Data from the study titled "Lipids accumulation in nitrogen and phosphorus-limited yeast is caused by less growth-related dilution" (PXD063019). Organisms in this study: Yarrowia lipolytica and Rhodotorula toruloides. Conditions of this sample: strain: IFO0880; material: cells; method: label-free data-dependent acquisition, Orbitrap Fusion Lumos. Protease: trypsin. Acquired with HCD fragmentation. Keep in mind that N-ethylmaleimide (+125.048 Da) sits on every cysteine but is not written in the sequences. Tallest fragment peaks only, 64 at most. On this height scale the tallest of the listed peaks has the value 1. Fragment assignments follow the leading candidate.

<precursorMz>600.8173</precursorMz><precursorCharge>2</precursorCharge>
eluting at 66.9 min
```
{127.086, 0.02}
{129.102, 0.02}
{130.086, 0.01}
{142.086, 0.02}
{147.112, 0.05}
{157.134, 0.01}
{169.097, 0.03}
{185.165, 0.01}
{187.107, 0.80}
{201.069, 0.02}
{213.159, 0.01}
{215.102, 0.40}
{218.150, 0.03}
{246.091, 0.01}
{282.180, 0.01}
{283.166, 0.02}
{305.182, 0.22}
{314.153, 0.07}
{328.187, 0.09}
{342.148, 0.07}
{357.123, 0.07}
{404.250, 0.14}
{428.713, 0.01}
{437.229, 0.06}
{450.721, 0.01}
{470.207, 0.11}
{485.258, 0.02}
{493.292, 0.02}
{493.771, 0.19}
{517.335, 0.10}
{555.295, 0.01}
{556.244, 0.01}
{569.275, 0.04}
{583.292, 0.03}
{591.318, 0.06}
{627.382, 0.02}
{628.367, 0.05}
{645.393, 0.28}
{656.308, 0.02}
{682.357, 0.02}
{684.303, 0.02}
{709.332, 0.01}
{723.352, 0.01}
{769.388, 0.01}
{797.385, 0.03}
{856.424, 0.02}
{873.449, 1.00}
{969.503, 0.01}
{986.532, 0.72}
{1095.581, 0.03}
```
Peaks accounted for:
| m/z | ion |
|---|---|
| 147.112 | y1 +K |
| 218.150 | y2 +A |
| 305.182 | y3 +S |
| 404.250 | y4 +V |
| 517.335 | y5 +I |
| 645.393 | y6 +Q |
| 873.449 | y7 +C |
| 437.229 | y7 2+ |
| 986.532 | y8 +I |
| 493.771 | y8 2+ |
| 215.102 | b2 +DV |
| 328.187 | b3 +I |
| 556.244 | b4 +C |
| 684.303 | b5 +Q |
| 797.385 | b6 +I |
| 129.102 | y1-H2O |
| 130.086 | y1-NH3 |
| 627.382 | y6-H2O |
| 628.367 | y6-NH3 |
| 856.424 | y7-NH3 |
| 428.713 | y7-NH3 2+ |
| 969.503 | y8-NH3 |
| 485.258 | y8-NH3 2+ |
| 187.107 | a2 |
| 656.308 | a5 |
| 769.388 | a6 |
| 185.165 | internal VI-CO |
| 213.159 | internal VI |
| 314.153 | internal IC-CO |
| 342.148 | internal IC |
| 357.123 | internal CQ |
| 470.207 | internal ICQ |
| 569.275 | internal VICQ |
| 583.292 | internal ICQI |
Ranking:
  DVICQIVSAK (99%)
Monoisotopic mass: 1199.6220 Da; Explained intensity: 94%; Measured neutral mass: 1199.620 Da